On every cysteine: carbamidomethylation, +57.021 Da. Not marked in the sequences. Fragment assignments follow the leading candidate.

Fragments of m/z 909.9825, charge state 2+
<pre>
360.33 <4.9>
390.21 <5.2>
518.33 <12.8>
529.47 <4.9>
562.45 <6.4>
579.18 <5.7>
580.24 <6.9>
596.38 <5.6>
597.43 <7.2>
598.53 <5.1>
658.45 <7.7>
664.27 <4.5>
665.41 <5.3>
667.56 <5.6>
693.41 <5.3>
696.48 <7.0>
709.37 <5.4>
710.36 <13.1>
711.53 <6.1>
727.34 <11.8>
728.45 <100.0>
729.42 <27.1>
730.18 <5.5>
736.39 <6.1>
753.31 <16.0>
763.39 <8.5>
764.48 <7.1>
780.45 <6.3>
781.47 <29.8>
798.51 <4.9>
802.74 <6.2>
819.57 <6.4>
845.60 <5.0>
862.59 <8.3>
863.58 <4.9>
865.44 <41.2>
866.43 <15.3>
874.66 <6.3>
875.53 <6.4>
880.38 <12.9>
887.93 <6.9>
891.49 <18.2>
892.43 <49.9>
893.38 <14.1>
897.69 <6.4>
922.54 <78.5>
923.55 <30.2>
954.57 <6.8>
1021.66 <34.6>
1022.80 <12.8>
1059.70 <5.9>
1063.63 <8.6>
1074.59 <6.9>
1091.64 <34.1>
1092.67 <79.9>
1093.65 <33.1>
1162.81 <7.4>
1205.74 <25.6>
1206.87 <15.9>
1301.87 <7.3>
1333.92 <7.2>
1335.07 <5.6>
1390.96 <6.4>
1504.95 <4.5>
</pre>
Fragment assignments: y8+ (728.45), y12+ (1092.67), y10+ (922.54), y9+ (865.44), y11+ (1021.66), b12+ (1091.64), y12+ 13C (1093.65), y10+ 13C (923.55), b9-NH3+ (781.47), y8+ 13C (729.42), y13+ (1205.74), y17++ (753.31), y13+ 13C (1206.87), y9+ 13C (866.43), b8-NH3+ (710.36), b10-NH3+ (880.38), y11+ 13C (1022.80), y6+ (518.33), b8+ (727.34), a12+ (1063.63), b14+ (1301.87), b7-NH3+ (597.43), y15+ (1333.92), b11+ (954.57), y16+ (1390.96), b9-H2O+ (780.45), y15+ 13C (1335.07), y15++ (667.56), b7-H2O+ (596.38), b8-H2O+ (709.37), y4+ (390.21), b9+ (798.51), y17+ (1504.95)
Best candidate: TNVNGGAIAVGHPLGASGAR [very strong, 99%]
Elemental formula: C76H127N27O25; Theoretical neutral mass: 1817.9496 Da; Intensity explained: 74%; Source protein: Beta-ketothiolase (bktB, Q1D003); Residues: 343-362; Protein's organism: Myxococcus xanthus; Neutral mass: 1817.950 Da; Residues whose order the peaks leave open: T1-V3, G6-A7, P13-L14, G15-A16, S17-R20

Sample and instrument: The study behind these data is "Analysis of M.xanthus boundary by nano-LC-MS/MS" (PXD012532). The sample comes from Myxococcus xanthus DK 1622. The sample: strain: DK1622; material: colony cells from interaction zone; medium: CTT agar (1.5%); pairing: wild type with wild type (non-boundary); genotype: wild type. Digested with trypsin. The measurements used LTQ Orbitrap Velos as the mass spectrometer and CID for fragmentation. Fragment masses are of low resolution, good to about 0.5 m/z.